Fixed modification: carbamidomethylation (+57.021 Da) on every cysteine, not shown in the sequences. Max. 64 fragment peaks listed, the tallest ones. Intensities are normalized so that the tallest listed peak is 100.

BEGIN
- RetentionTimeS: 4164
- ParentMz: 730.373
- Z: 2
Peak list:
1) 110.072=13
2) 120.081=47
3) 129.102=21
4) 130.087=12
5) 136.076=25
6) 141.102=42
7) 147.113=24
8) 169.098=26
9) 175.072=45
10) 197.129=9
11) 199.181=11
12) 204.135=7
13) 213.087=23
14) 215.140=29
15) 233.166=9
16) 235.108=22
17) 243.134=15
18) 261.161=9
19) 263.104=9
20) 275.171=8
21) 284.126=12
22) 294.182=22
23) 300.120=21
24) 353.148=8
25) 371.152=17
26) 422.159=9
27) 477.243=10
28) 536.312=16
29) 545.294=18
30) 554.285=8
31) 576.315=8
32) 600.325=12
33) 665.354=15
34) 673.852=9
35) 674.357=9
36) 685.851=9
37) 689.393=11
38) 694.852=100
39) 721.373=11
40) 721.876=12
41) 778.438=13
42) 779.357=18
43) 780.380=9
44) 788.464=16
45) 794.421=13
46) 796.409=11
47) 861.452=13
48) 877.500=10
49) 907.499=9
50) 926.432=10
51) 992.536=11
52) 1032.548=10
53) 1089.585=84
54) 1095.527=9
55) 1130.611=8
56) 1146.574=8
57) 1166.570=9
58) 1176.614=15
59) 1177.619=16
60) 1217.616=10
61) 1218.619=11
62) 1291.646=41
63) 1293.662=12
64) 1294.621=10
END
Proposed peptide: APN(deam)SPDVLEIEFK
Conf.: 99%
Mods: deamidation on N3; Calculated mass: 1458.7242 Da; Matched intensity: 63%; Cleavages seen: 11 of 12; Species: Mus musculus; Precursor neutral mass: 1458.731 Da; Order taken from the database: I10-E11
Matched peaks: 147.113 (y1), 294.182 (y2), 536.312 (y4), 665.354 (y5), 778.438 (y6), 877.500 (y7), 992.536 (y8), 1089.585 (y9), 545.294 (y9++), 1176.614 (y10), 1291.646 (y11), 694.852 (y12++), 169.098 (b2), 284.126 (b3), 371.152 (b4), 1166.570 (b11), 129.102 (y1-H2O), 130.087 (y1-NH3), 685.851 (y12-H2O++), 353.148 (b4-H2O), 141.102 (a2), 721.373 (precursor-H2O++), 213.087 (internal PN(deam)), 215.140 (internal LE-CO), 243.134 (internal LE), 300.120 (internal PN(deam)S), 554.285 (internal PDVLE), 120.081 (imm F), 721.876 (precursor-H2O++ isotope), 1177.619 (y10 isotope)

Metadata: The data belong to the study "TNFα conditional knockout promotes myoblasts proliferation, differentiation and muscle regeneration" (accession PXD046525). Sample organism: Mus musculus. Experimental condition: material: primary myoblasts; genotype: floxed control (Tnf flox); time: 2 days differentiation; extract: cytoplasmic protein fraction. Digest: trypsin. Measured on Orbitrap Exploris 480 (HCD).